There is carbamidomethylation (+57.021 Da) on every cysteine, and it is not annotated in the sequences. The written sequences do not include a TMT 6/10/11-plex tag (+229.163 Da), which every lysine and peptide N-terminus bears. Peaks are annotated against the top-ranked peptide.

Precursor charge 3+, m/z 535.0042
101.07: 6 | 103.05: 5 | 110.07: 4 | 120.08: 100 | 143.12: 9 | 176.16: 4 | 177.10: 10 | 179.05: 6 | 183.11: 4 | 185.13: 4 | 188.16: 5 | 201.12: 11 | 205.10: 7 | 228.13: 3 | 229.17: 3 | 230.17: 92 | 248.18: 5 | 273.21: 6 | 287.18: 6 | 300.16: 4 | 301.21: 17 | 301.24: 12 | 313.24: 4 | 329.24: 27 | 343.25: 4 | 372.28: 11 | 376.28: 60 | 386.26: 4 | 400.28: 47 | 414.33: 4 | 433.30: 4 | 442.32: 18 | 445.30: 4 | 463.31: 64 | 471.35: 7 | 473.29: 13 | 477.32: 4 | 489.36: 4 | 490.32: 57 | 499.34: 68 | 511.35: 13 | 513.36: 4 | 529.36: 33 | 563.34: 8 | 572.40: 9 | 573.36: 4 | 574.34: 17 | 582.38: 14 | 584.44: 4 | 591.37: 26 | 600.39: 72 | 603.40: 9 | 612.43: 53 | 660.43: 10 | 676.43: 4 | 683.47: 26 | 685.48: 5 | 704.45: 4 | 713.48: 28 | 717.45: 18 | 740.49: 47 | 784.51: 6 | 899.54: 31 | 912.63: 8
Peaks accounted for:
101.07,imm Q
230.17,whole tag
287.18,y3-H2O^2+
300.16,internal-LAD
301.24,a1
329.24,b1
376.28,y1
414.33,a2
442.32,b2
445.30,y2-H2O
463.31,y2
511.35,b3-H2O
529.36,b3
572.40,a4
573.36,y3-H2O
574.34,y3-NH3
582.38,b4-H2O
591.37,y3
600.39,b4
685.48,a5
704.45,y4
713.48,b5
784.51,b6
899.54,b7
Sequence: VISALADLQSK (0.90)
Mods: only the fixed ones
Theoretical neutral mass: 1601.9758 Da
Backbone bonds with an ion: 10 of 10
From protein: Kinesin-like protein KIF1C (Kif1c, O35071)
Protein positions: 281-291
Protein's organism: Mus musculus
Residues the ladder does not order: none

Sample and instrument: Derived from Mus musculus. Sample conditions: material: skeletal muscle. Enzyme: trypsin. These spectra were measured on Q Exactive HF.